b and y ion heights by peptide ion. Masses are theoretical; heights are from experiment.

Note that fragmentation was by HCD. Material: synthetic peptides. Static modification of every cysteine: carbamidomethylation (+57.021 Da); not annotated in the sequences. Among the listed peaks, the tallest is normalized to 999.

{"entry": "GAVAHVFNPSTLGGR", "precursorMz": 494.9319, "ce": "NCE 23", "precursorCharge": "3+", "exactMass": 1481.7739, "data": {"129.066": [40, "b2"], "175.119": [20, "y1"], "201.627": [20, "y4++"], "228.134": [30, "b3"], "232.140": [30, "y2"], "252.150": [30, "y5++"], "289.162": [529, "y3"], "344.193": [569, "y7++"], "398.709": [140, "b8++"], "401.214": [30, "y8++"], "402.246": [400, "y4"], "436.230": [50, "b5"], "447.235": [130, "b9++"], "490.751": [100, "b10++"], "503.294": [999, "y5"], "535.299": [100, "b6"], "541.275": [30, "b11++"], "590.326": [220, "y6"], "592.812": [20, "y11++"], "628.331": [50, "y12++"], "677.865": [60, "y13++"], "682.367": [170, "b7"], "687.378": [270, "y7"], "796.410": [779, "b8"], "980.495": [20, "b10"], "1081.542": [20, "b11"]}}

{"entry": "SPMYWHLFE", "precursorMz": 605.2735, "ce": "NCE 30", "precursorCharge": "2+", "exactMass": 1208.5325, "data": {"148.060": [330, "y1"], "185.092": [729, "b2"], "295.129": [789, "y2"], "316.133": [230, "b3"], "401.671": [410, "b6++"], "408.213": [80, "y3"], "458.213": [260, "b7++"], "479.196": [130, "b4"], "513.231": [40, "y7++"], "531.747": [60, "b8++"], "545.272": [539, "y4"], "561.758": [999, "y8++"], "665.275": [70, "b5"], "731.351": [849, "y5"], "802.334": [440, "b6"], "894.414": [599, "y6"], "915.418": [260, "b7"], "1025.455": [549, "y7"], "1062.487": [50, "b8"], "1122.508": [40, "y8"]}}

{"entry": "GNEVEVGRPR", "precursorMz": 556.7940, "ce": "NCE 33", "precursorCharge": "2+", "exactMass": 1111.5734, "data": {"172.072": [569, "b2"], "175.119": [230, "y1"], "272.172": [529, "y2"], "292.685": [529, "y5++"], "301.114": [999, "b3"], "357.206": [140, "y6++"], "400.183": [220, "b4"], "406.741": [849, "y7++"], "428.273": [60, "y3"], "471.262": [310, "y8++"], "485.294": [300, "y4"], "528.283": [120, "y9++"], "529.225": [150, "b5"], "584.363": [390, "y5"], "628.294": [50, "b6"], "713.405": [559, "y6"], "812.474": [250, "y7"], "841.416": [270, "b8"], "938.469": [80, "b9"], "941.516": [70, "y8"]}}

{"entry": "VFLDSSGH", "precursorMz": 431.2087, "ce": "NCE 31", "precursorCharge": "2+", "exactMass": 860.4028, "data": {"156.077": [919, "y1"], "213.098": [639, "y2"], "247.144": [539, "b2"], "300.130": [280, "y3"], "387.162": [569, "y4"], "502.189": [779, "y5"], "615.273": [999, "y6"], "762.342": [390, "y7"]}}

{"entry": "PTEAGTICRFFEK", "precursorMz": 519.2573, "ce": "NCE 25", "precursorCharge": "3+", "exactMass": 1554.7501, "data": {"147.113": [70, "y1"], "199.108": [180, "b2"], "276.155": [20, "y2"], "328.150": [40, "b3"], "399.187": [20, "b4"], "493.740": [10, "b9++"], "500.258": [20, "y7++"], "550.781": [20, "y8++"], "557.257": [10, "b6"], "567.274": [20, "b10++"], "579.292": [130, "y9++"], "614.811": [240, "y10++"], "679.332": [779, "y11++"], "705.330": [80, "b12++"], "729.856": [999, "y12++"], "886.424": [30, "y6"], "999.508": [20, "y7"]}}